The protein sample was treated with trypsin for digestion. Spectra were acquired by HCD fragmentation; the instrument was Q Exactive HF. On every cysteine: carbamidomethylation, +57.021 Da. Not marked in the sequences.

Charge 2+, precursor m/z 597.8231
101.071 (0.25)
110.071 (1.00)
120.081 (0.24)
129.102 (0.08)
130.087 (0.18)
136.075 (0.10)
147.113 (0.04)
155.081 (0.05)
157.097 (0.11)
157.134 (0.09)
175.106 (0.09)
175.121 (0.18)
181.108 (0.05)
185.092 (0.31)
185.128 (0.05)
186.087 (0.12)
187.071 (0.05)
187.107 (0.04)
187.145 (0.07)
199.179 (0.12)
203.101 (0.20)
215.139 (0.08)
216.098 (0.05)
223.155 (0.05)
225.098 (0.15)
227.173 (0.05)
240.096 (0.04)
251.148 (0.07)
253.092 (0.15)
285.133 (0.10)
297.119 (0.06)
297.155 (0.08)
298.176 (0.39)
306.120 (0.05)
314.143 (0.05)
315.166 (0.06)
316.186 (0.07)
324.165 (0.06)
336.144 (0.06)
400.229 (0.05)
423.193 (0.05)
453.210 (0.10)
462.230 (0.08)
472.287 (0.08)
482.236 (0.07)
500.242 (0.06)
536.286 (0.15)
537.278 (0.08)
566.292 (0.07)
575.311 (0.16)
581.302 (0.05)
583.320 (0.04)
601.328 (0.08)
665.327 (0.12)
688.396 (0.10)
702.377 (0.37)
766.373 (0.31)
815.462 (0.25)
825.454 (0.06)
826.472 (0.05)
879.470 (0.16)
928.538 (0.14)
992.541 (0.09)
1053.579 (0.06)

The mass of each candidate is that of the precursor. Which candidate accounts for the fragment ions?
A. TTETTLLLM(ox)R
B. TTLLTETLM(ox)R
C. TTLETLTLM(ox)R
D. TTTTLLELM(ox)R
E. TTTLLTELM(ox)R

B - TTLLTETLM(ox)R. How many b and y ions match? 3 for A, 8 for B, 6 for C, 3 for D and 4 for E.

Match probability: 99%
Marked peaks: 175.106 -> a2; 175.121 -> y1; 185.092 -> b2-H2O; 203.101 -> b2; 298.176 -> b3-H2O; 316.186 -> b3; 324.165 -> y5-H2O++; 472.287 -> y4-CH4SO; 536.286 -> y4; 601.328 -> y5-CH4SO; 665.327 -> y5; 702.377 -> y6-CH4SO; 766.373 -> y6; 815.462 -> y7-CH4SO; 879.470 -> y7; 928.538 -> y8-CH4SO; 992.541 -> y8